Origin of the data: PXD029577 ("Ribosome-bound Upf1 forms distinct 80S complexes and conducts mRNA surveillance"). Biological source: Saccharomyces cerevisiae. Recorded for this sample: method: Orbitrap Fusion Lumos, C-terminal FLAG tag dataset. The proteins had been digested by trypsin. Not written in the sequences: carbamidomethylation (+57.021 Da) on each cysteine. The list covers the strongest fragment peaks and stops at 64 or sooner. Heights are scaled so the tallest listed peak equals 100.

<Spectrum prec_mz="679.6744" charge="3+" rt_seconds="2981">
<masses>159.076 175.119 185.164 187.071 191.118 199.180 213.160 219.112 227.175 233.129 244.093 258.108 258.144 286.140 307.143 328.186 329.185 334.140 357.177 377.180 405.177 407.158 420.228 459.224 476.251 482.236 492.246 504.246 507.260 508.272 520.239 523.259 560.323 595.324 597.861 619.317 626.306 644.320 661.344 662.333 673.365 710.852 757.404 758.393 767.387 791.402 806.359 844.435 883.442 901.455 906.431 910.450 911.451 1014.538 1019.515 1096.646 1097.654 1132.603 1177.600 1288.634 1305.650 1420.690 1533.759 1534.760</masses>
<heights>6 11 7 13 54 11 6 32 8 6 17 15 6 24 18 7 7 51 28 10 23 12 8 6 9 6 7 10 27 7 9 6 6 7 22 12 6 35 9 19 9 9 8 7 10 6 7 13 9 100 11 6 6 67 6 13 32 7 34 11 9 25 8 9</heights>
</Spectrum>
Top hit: FADAVLDQYIGSIHSLCK
Probability correct: 0.99
Modified residues: only the fixed ones
Chemical formula: C91H141N23O28S
Theoretical neutral mass: 2036.0037 Da
Explained intensity: 75%
Bond coverage: 15 of 17
Order taken from the database: F1-A2, C17-K18
Annotated peaks: internal-AD-CO 159.076, internal-VL-CO 185.164, internal-AD 187.071, a2 191.118, internal-VL 213.160, b2 219.112, internal-DQ 244.093, internal-ADA 258.108, internal-IGS 258.144, internal-DAV 286.140, y2 307.143, internal-VLD 328.186, b3 334.140, internal-LDQ 357.177, a4 377.180, b4 405.177, internal-DQY 407.158, y3 420.228, a5 476.251, b5 504.246, y4 507.260, internal-LDQY 520.239, y5-H2O 626.306, y5 644.320, y12²⁺ 710.852, y6 757.404, y13-H2O²⁺ 758.393, y13²⁺ 767.387, y7 844.435, y8-H2O 883.442, y8 901.455, y9 1014.538, y10 1177.600, y11-NH3 1288.634, y11 1305.650, y12 1420.690, y13 1533.759, y13 isotope 1534.760